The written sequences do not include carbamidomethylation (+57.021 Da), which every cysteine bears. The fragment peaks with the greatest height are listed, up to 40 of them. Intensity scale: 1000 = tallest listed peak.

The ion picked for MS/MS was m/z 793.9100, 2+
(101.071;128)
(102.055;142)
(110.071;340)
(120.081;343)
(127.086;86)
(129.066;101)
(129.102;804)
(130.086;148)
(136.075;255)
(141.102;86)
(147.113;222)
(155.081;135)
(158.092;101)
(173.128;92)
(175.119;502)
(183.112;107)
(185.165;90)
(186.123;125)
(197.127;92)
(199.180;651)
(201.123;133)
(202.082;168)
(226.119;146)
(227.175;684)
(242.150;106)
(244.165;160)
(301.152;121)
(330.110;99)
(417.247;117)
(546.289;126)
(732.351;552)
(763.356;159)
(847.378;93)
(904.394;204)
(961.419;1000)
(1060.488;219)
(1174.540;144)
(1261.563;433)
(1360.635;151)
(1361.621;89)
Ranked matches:
* LLVSNVGGDGEEIER [90%]
Chemical formula: C66H111N19O26
Precursor error: +6.7 ppm
Matched intensity: 57%
Cleavages seen: 11 of 14
Protein match: Nuclear pore complex protein Nup155 (NUP155, O75694)
Location: 523-537
Protein's organism: Homo sapiens
Marked peaks:
m/z 102.055: immonium E
m/z 158.092: y1-NH3
m/z 175.119: y1
m/z 199.180: a2
m/z 202.082: int SN
m/z 227.175: b2
m/z 301.152: int VSN
m/z 417.247: y3
m/z 546.289: y4
m/z 732.351: y6
m/z 847.378: y7
m/z 904.394: y8
m/z 961.419: y9
m/z 1060.488: y10
m/z 1174.540: y11
m/z 1261.563: y12
m/z 1360.635: y13

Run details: Sample species: Homo sapiens. Sample conditions: strain: HUVEC (primary human umbilical vein endothelial cells); material: endothelial cells; treatment: interleukin 1-beta; extract: nuclear protein fraction; method: label-free DDA, Q Exactive. Fragmentation used: HCD.